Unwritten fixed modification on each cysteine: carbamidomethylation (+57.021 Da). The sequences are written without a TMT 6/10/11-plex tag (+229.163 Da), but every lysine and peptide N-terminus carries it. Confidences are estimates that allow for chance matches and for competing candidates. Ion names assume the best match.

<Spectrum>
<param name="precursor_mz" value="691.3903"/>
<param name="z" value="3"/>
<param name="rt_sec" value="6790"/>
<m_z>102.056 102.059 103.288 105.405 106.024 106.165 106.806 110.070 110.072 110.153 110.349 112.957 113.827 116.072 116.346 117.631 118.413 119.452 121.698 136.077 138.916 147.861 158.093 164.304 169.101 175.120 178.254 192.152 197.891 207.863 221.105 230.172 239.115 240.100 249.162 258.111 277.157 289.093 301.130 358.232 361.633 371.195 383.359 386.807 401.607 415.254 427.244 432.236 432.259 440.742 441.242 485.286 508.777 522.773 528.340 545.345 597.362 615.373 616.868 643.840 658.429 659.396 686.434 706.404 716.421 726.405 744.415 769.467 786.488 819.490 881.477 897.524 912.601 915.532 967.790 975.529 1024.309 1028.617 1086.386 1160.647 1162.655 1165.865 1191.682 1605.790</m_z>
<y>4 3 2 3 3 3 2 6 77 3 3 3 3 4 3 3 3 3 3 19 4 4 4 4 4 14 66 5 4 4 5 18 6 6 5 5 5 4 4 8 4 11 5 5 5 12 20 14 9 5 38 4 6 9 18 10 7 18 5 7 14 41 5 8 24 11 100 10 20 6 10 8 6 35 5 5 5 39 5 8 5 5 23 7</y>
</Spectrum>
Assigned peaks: 175.120 y1+, 432.259 y4+, 545.345 y5+, 658.429 y6+, 786.488 y7+, 915.532 y8+, 1028.617 y9+, 1191.682 y10+, 358.232 b1+, 415.254 b2+, 528.340 b3+, 615.373 b4+, 744.415 b5+, 881.477 b6+, 441.242 b6++, 522.773 b7++, 643.840 b9++, 158.093 y1-NH3+, 769.467 y7-NH3+, 897.524 y8-H2O+, 597.362 b4-H2O+, 726.405 b5-H2O+, 432.236 b6-H2O++, 716.421 a5+, 240.100 int. EQ-H2O, 249.162 int. YL-CO, 258.111 int. EQ, 277.157 int. YL, 301.130 int. HY, 371.195 int. LEQ, 102.056 Imm-E, 110.072 Imm-H, 136.077 Imm-Y, 230.172 intact tag
Candidate sequences:
* QGLSEHYLEQLISGLR: 99%
Mods: only the fixed ones
Molecular formula: C89[13C]4H151N24[15N]O28
Precursor mass error: +10.9 ppm
Matched intensity: 65%
Backbone bonds with an ion: 13 of 15
Protein: Transcriptional regulator, BadM/Rrf2 family (Dhaf_3582, B8FQR2)
Species: Desulfitobacterium hafniense
Residues the ladder does not order: S13-L15

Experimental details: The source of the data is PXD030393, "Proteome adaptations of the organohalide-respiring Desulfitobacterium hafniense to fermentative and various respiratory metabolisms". Organism: Desulfitobacterium hafniense DCB-2. Experimental condition: strain: DCB-2; material: cells; extract: OFF-Gel peptide fraction; fraction: 05. The protease used was trypsin. Instrument and fragmentation method: Orbitrap Fusion Lumos, HCD.